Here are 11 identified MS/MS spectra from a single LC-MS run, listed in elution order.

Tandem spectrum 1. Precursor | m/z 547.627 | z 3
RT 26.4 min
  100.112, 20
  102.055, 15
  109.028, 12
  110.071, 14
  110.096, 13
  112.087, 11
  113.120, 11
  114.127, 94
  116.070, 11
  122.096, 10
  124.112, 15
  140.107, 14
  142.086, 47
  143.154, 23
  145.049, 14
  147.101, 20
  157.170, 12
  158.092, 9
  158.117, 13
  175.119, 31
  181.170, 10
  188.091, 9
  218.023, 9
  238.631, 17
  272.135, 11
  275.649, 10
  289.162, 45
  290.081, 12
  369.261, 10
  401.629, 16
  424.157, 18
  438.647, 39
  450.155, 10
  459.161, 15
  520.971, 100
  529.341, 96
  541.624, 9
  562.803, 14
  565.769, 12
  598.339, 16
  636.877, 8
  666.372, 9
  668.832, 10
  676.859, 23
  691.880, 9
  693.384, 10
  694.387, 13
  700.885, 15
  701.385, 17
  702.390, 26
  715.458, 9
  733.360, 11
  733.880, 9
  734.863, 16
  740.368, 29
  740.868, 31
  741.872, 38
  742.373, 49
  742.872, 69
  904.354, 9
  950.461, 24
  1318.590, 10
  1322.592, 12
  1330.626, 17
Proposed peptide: [TMTpro]-K[TMTpro]SY[Phospho]GVENR (probable)
Modifications: a TMTpro tag on the N-terminus, a TMTpro tag on K1 and phosphorylation on Y3 | Backbone bonds with an ion: 4 of 7 | Protein: Retinoic acid-induced protein 3 (GPRC5A, Q8NFJ5) | Position in protein: 291-298 | Precursor neutral mass: 1639.859 Da | Order taken from the database: S2-G4, V5-E6
Annotated peaks:
mz,ion
289.162,y2
175.119,y1
676.859,b6²⁺
102.055,imm E
562.803,b4²⁺
272.135,y2-NH3
112.087,imm R-NH3
369.261,b1²⁺
733.880,b7²⁺
904.354,y7
541.624,precursor-H2O³⁺
158.092,y1-NH3

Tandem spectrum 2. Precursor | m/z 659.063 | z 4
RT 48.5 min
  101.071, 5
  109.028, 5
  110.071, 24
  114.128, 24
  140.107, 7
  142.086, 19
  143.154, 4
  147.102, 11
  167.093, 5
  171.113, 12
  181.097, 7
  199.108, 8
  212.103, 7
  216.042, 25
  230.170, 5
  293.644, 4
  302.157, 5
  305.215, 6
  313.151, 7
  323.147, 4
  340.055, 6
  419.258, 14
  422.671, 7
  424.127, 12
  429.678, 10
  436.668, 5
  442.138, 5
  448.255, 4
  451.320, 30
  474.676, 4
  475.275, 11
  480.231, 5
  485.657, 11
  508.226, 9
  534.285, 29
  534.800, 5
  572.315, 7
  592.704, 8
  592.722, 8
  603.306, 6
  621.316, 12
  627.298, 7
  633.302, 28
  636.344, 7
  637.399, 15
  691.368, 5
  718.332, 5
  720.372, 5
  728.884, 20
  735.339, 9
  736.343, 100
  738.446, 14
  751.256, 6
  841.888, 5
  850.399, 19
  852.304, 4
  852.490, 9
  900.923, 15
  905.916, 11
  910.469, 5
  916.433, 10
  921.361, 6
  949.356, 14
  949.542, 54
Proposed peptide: [TMTpro]-NDSDPTY[Phospho]GQQGHPNTWK[TMTpro] (probable)
Modifications: a TMTpro tag on the N-terminus, phosphorylation on Y7 and a TMTpro tag on K17 | Backbone bonds with an ion: 14 of 16 | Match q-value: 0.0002 | Protein: Lipoma-preferred partner (LPP, Q93052) | Position in protein: 311-327 | Precursor neutral mass: 2632.223 Da | Order taken from the database: G8-Q9, G11-H12
Annotated peaks:
mz,ion
736.343,b4
949.542,y5
451.320,y1
534.285,b2
633.302,y13³⁺
216.042,imm Y(ph)
110.071,imm H
728.884,y10²⁺
850.399,y11²⁺
900.923,y12²⁺
637.399,y2
419.258,b1
738.446,y3
621.316,b3
171.113,internal-PT-CO
424.127,internal-PTY[Phospho]-H2O
475.275,y5²⁺
916.433,b6-H2O
852.490,y4
199.108,internal-PT
181.097,internal-PT-H2O
313.151,internal-PNT
212.103,internal-PN
572.315,y7²⁺
636.344,y8²⁺
603.306,b3-H2O
305.215,whole tag
691.368,y9-H2O²⁺
718.332,b4-H2O
841.888,y11-NH3²⁺
720.372,y10-NH3²⁺
442.138,internal-PTY[Phospho]
534.800,y6-H2O²⁺
101.071,imm Q
323.147,internal-QGH

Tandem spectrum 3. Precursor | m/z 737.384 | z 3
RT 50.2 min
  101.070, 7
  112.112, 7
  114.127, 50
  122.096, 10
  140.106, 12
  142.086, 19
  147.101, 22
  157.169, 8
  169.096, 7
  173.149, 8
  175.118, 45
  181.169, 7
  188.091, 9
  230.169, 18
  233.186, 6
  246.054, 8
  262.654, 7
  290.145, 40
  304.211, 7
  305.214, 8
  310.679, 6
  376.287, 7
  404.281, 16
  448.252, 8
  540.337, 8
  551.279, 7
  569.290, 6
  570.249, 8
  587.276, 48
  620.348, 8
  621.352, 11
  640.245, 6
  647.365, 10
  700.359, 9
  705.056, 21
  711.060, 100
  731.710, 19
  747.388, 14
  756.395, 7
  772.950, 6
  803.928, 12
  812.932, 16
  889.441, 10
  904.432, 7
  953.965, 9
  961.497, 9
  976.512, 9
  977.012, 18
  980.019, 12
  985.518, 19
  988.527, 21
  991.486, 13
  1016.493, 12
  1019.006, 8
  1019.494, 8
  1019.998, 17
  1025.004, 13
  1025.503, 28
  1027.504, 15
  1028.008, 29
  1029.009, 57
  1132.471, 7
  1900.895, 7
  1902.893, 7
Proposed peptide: [TMTpro]-VNEK[TMTpro]Y[Phospho]STLPAEDR (probable)
Modifications: a TMTpro tag on the N-terminus, a TMTpro tag on K4 and phosphorylation on Y5 | Backbone bonds with an ion: 7 of 12 | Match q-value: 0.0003 | Protein: Anoctamin-1 (ANO1, Q5XXA6) | Position in protein: 3-15 | Precursor neutral mass: 2209.130 Da | Order taken from the database: N2-E3, Y5-T7, P9-E11
Annotated peaks:
mz,ion
587.276,y5
175.118,y1
290.145,y2
731.710,precursor-NH3³⁺
404.281,b1
647.365,b3
700.359,y6
305.214,whole tag
570.249,y5-NH3
540.337,b4²⁺
376.287,a1

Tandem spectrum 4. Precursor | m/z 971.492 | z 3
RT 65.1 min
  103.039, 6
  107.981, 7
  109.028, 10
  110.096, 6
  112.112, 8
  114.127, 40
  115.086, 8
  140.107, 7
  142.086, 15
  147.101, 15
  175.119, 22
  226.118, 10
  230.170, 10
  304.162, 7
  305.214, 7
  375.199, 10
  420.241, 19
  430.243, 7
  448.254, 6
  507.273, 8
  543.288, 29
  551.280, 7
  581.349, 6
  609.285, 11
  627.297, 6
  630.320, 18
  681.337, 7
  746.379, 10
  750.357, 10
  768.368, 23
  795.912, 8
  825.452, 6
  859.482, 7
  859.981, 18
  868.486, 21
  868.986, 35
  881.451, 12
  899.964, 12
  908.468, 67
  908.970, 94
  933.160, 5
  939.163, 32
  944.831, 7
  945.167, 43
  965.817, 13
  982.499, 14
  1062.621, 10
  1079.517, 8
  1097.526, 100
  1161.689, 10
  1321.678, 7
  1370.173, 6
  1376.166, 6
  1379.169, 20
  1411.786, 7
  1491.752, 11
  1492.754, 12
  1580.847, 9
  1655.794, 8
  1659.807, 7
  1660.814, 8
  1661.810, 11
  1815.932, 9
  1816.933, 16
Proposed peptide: [TMTpro]-DSSSSLTDPQVSY[Phospho]VK[TMTpro]SPAAER (probable) / [TMTpro]-DSSSSLTDPQVS[Phospho]YVK[TMTpro]SPAAER (outside chance)
Same sequence; the site is what is uncertain.
Modifications: a TMTpro tag on the N-terminus, phosphorylation on Y13 and a TMTpro tag on K15 | Backbone bonds with an ion: 16 of 20 | Protein: FERM, ARHGEF and pleckstrin domain-containing protein 2 (FARP2, O94887) | Position in protein: 424-444 | Precursor neutral mass: 2911.454 Da | Order taken from the database: P9-Q10, S12-Y13, P17-A18
Annotated peaks for the first candidate:
mz,ion
1097.526,b8
908.970,y13²⁺+i
908.468,y13²⁺
543.288,y5
768.368,b5
175.119,y1
420.241,b1
630.320,y6
1816.933,y13+i
982.499,b7
965.817,precursor-NH3³⁺
1492.754,y10+i
881.451,b6
1491.752,y10
226.118,internal-PQ
750.357,b5-H2O
375.199,y3
1161.689,y8
746.379,y10²⁺
1062.621,y7
1815.932,y13
1079.517,b8-H2O
795.912,y11²⁺
507.273,b2
305.214,whole tag
681.337,b4
304.162,y2
581.349,y8²⁺

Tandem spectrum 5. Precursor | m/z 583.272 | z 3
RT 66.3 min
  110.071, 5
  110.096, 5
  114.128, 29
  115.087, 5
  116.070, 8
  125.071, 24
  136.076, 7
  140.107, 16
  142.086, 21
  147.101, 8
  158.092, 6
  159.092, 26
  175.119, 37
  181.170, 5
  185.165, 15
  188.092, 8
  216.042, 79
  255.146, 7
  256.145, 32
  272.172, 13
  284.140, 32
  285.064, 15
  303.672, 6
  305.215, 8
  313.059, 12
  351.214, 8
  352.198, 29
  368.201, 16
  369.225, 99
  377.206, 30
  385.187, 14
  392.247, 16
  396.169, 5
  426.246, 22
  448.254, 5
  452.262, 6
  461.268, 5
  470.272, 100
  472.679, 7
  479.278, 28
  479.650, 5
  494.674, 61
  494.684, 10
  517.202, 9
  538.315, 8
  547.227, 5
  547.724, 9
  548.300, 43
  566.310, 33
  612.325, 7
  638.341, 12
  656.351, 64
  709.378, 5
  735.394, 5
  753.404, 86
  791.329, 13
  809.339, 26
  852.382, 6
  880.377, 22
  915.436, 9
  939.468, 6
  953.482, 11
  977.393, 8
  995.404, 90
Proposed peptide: [TMTpro]-SSSY[Phospho]ADPWTPPR (secure)
Modifications: a TMTpro tag on the N-terminus and phosphorylation on Y4 | Backbone bonds with an ion: 11 of 11 | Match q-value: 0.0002 | Protein: Actin-binding LIM protein 3 (ABLIM3, O94929) | Position in protein: 535-546 | Precursor neutral mass: 1746.794 Da | Order taken from the database: none
Annotated peaks:
mz,ion
470.272,y4
369.225,y3
995.404,b6
753.404,y6
216.042,imm Y(ph)
656.351,y5
548.300,b3-H2O
175.119,y1
566.310,b3
256.145,internal-PW-CO
284.140,internal-PW
377.206,y6²⁺
352.198,y3-NH3
479.278,b2
159.092,imm W
809.339,b4
880.377,b5
392.247,b1
368.201,y6-H2O²⁺
385.187,internal-PWT
791.329,b4-H2O
272.172,y2
638.341,y5-H2O
977.393,b6-H2O
305.215,whole tag
351.214,y3-H2O
538.315,a3
255.146,y2-NH3
136.076,imm Y
852.382,a5
452.262,y4-H2O
939.468,y8
158.092,y1-NH3
461.268,b2-H2O
735.394,y6-H2O

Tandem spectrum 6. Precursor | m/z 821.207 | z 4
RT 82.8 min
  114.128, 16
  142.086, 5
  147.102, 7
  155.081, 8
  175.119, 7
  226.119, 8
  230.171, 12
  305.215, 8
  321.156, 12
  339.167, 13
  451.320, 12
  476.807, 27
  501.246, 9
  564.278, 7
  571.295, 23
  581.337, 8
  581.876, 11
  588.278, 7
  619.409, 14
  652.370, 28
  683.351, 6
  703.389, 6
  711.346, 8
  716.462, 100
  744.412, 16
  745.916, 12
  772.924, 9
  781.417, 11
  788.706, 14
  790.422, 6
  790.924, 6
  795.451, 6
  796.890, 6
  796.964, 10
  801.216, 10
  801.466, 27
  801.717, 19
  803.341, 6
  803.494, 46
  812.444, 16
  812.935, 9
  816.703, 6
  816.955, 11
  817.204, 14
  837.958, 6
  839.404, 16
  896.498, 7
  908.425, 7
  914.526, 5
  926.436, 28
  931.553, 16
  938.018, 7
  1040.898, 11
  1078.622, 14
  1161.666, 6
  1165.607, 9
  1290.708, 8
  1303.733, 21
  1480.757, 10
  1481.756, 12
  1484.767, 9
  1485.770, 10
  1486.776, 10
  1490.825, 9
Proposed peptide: [TMTpro]-SK[TMTpro]QPLY[Phospho]SSIVTVEASK[TMTpro]PNGQR (secure)
Modifications: a TMTpro tag on the N-terminus, a TMTpro tag on K2, phosphorylation on Y6 and a TMTpro tag on K16 | Backbone bonds with an ion: 10 of 20 | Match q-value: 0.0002 | Protein: Protocadherin-7 (PCDH7, O60245) | Position in protein: 943-963 | Precursor neutral mass: 3280.799 Da | Order taken from the database: S1-Q3, P4-L5, T11-V12, A14-K16, P17-Q20
Annotated peaks:
mz,ion
476.807,b3²⁺
571.295,y5
817.204,precursor-NH3⁴⁺+i
745.916,y11²⁺
581.876,b5²⁺
816.955,precursor-NH3⁴⁺
781.417,b8-H2O²⁺
1165.607,y18²⁺
1490.825,y11
581.337,y8²⁺
305.215,whole tag
1290.708,y9
175.119,y1
938.018,b11-H2O²⁺
896.498,b10²⁺
1161.666,y8
837.958,b9-H2O²⁺
795.451,y12²⁺
790.924,b8²⁺+i
703.389,b6²⁺
790.422,b8²⁺
816.703,precursor-H2O⁴⁺

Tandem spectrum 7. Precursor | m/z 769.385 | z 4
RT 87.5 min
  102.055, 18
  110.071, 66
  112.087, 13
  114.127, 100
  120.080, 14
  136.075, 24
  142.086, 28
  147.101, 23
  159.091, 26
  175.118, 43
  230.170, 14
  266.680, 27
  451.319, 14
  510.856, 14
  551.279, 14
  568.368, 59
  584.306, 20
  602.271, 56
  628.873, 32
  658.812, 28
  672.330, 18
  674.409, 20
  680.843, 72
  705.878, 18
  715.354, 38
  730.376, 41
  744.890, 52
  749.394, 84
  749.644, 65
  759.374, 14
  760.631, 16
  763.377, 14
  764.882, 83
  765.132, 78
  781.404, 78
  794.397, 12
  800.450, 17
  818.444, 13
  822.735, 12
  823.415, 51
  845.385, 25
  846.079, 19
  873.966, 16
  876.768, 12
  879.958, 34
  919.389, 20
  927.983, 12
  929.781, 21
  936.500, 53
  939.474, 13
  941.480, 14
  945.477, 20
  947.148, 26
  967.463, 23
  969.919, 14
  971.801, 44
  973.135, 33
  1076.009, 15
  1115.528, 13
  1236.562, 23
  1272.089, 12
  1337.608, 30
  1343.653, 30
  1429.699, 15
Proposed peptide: [TMTpro]-ARPSEY[Phospho]DLLWVPGRGPDGNAHNLR (probable)
Modifications: a TMTpro tag on the N-terminus and phosphorylation on Y6 | Backbone bonds with an ion: 11 of 23 | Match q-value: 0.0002 | Protein: Partitioning defective 3 homolog B (PARD3B, Q8TEW8) | Position in protein: 1051-1074 | Precursor neutral mass: 3073.511 Da | Order taken from the database: A1-R2, P3-E5, Y6-D7, P12-D17, G18-A20, H21-N22
Annotated peaks:
mz,ion
764.882,precursor-H2O⁴⁺
781.404,y7
765.132,precursor-NH3⁴⁺
680.843,y13²⁺
110.071,imm H
602.271,b7²⁺
936.500,y17²⁺
744.890,precursor-H3PO4⁴⁺
823.415,y15²⁺
175.118,y1
730.376,y14²⁺
715.354,b9²⁺
879.958,y16²⁺
1343.653,y13-NH3
658.812,b8²⁺
266.680,b2²⁺
159.091,imm W
136.075,imm Y
929.781,b22³⁺
846.079,b20³⁺
672.330,y13-NH3²⁺
102.055,imm E
1429.699,b9
1115.528,y19²⁺
112.087,imm R-NH3
1272.089,y22²⁺
927.983,y17-NH3²⁺

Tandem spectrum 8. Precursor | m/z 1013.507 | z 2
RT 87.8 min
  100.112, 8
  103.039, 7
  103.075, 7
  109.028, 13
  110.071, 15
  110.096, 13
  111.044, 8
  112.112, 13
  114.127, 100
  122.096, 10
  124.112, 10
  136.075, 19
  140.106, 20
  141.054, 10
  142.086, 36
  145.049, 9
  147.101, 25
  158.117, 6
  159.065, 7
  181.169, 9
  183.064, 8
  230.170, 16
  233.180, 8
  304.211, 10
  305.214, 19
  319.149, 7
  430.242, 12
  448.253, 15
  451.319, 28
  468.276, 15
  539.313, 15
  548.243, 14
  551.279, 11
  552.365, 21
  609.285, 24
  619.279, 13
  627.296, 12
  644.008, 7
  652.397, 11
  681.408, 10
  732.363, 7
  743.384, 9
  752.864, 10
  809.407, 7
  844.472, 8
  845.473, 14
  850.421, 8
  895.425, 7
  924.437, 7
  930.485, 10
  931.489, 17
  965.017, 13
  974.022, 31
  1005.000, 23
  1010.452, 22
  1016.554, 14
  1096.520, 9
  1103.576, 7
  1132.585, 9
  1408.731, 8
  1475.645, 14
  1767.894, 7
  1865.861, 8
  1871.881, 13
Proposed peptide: [TMTpro]-YALY[Phospho]DATYETK[TMTpro] (probable) / [TMTpro]-Y[Phospho]ALYDATYETK[TMTpro] (outside chance)
Same sequence; the site is what is uncertain.
Modifications: a TMTpro tag on the N-terminus, phosphorylation on Y4 and a TMTpro tag on K11 | Backbone bonds with an ion: 9 of 10 | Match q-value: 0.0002 | Precursor neutral mass: 2024.999 Da | Order taken from the database: A6-T7
Annotated peaks for the first candidate:
mz,ion
451.319,y1
1010.452,b5
552.365,y2
136.075,imm Y
305.214,whole tag
539.313,b2
468.276,b1
1016.554,y6
652.397,b3
681.408,y3
844.472,y4
895.425,b4

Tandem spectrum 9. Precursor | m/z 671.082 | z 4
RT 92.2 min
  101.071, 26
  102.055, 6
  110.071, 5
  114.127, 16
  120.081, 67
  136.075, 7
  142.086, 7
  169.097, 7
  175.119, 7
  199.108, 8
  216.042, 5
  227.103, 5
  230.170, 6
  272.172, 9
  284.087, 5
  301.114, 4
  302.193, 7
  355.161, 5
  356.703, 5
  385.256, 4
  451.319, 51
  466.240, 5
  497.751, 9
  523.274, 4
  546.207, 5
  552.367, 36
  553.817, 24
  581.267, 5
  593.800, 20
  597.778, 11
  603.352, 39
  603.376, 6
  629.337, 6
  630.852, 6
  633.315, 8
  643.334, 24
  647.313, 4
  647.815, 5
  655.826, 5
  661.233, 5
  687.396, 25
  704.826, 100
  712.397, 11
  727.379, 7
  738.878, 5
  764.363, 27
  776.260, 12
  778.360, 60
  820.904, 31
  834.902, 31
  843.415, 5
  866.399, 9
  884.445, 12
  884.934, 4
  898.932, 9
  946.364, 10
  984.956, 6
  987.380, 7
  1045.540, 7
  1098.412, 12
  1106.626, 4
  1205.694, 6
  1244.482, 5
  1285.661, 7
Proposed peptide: [TMTpro]-QRPYSVAVPAFSQGLDDY[Phospho]GAR (probable) / [TMTpro]-Y[Phospho]YRPTEVDFLQGDC[Carbamidomethyl]TK[TMTpro] at M+1 (outside chance)
The evidence is split between these peptides.
Modifications: a TMTpro tag on the N-terminus and phosphorylation on Y18 | Backbone bonds with an ion: 8 of 20 | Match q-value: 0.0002 | Protein: BAR/IMD domain-containing adapter protein 2 (BAIAP2, Q9UQB8) | Position in protein: 488-508 | Precursor neutral mass: 2680.299 Da | Order taken from the database: Q1-A7, P9-A10, F11-Q13, G14-L15, Y18-A20
Annotated peaks for the first candidate:
mz,ion
120.081,imm F
603.352,b8²⁺
101.071,imm Q
687.396,b10²⁺
553.817,b7²⁺
776.260,y6
946.364,y8
175.119,y1
136.075,imm Y
1205.694,b8
216.042,imm Y(ph)
661.233,y5
546.207,y4
1106.626,b7

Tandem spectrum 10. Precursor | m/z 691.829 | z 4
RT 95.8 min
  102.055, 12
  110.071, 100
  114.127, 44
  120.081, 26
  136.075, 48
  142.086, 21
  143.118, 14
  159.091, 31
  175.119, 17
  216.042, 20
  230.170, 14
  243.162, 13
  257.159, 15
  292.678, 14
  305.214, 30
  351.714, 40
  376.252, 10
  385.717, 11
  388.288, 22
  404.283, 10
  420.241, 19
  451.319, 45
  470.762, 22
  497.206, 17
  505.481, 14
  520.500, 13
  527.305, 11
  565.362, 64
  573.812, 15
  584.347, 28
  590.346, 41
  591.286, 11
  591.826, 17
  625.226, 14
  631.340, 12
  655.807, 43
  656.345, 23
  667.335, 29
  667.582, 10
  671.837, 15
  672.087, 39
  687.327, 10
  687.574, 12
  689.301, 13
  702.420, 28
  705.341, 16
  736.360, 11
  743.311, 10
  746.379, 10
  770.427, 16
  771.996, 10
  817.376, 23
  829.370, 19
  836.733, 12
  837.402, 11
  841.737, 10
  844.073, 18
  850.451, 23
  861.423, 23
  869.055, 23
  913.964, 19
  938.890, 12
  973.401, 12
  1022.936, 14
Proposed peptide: [TMTpro]-DMYDK[TMTpro]EY[Phospho]Y[Phospho]SVHNK[TMTpro] (probable)
Modifications: a TMTpro tag on the N-terminus, a TMTpro tag on K5, phosphorylation on Y7, phosphorylation on Y8 and a TMTpro tag on K13 | Backbone bonds with an ion: 8 of 12 | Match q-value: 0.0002 | Protein: Hepatocyte growth factor receptor (MET, P08581) | Position in protein: 1228-1240 | Precursor neutral mass: 2763.287 Da | Order taken from the database: M2-D4, E6-Y7, S9-V10
Annotated peaks:
mz,ion
110.071,imm H
565.362,y2
136.075,imm Y
451.319,y1
351.714,y3²⁺
305.214,whole tag
667.335,precursor-H3PO4⁴⁺
702.420,y3
817.376,b7²⁺
216.042,imm Y(ph)
420.241,b1
829.370,b4
1022.936,b10-H2O²⁺
631.340,b5²⁺
102.055,imm E
687.574,precursor-NH3⁴⁺
973.401,b9-H2O²⁺
938.890,b8²⁺
667.582,precursor-H3PO4⁴⁺+i
743.311,y8-H2O²⁺
687.327,precursor-H2O⁴⁺
771.996,b12³⁺

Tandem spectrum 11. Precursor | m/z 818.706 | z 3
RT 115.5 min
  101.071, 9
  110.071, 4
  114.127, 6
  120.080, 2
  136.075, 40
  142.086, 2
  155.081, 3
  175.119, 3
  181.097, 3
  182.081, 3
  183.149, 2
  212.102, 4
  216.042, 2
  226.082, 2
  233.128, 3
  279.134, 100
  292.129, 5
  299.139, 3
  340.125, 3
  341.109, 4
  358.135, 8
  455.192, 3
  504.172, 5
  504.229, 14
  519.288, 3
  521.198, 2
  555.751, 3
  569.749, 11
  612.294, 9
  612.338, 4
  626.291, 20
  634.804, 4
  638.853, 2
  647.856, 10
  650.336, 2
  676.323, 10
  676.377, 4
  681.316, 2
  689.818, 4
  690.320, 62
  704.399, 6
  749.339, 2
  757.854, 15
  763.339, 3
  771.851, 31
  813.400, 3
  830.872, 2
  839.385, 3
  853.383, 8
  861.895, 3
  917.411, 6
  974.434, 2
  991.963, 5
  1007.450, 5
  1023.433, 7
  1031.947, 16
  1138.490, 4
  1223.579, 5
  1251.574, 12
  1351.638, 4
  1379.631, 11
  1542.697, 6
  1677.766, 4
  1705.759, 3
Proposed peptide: [TMTpro]-SRTY[Phospho]DMIQYYQNDIPY (secure)
Modifications: a TMTpro tag on the N-terminus and phosphorylation on Y4 | Backbone bonds with an ion: 11 of 15 | Protein: Phosphatidylinositol 4-kinase alpha (PI4KA, P42356) | Position in protein: 2087-2102 | Precursor neutral mass: 2453.096 Da | Order taken from the database: S1-D5
Annotated peaks:
mz,ion
279.134,y2
690.320,b8²⁺
136.075,imm Y
771.851,b9²⁺
626.291,b7²⁺
1031.947,b13²⁺
504.229,b5²⁺
1251.574,b7
1379.631,b8
569.749,b6²⁺
101.071,imm Q
853.383,b10²⁺
358.135,internal-QND
1023.433,b13-NH3²⁺
1542.697,b9
917.411,b11²⁺
1007.450,b5
292.129,internal-QY
1223.579,a7
1351.638,a8
1677.766,a10
1138.490,b6
455.192,internal-QYY
763.339,b9-NH3²⁺
182.081,y1
1705.759,b10
681.316,b8-H2O²⁺
216.042,imm Y(ph)
974.434,b12²⁺
521.198,internal-YQND
749.339,y6

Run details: Taxonomy: Homo sapiens. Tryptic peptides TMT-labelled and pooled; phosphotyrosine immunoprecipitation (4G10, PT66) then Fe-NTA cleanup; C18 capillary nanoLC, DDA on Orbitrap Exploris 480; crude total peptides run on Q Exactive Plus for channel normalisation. Experimental condition: strain: Panc 04.03; material: pancreatic cancer cells. Digestion enzyme: trypsin. Instrument: Orbitrap Exploris 480; fragmentation: HCD.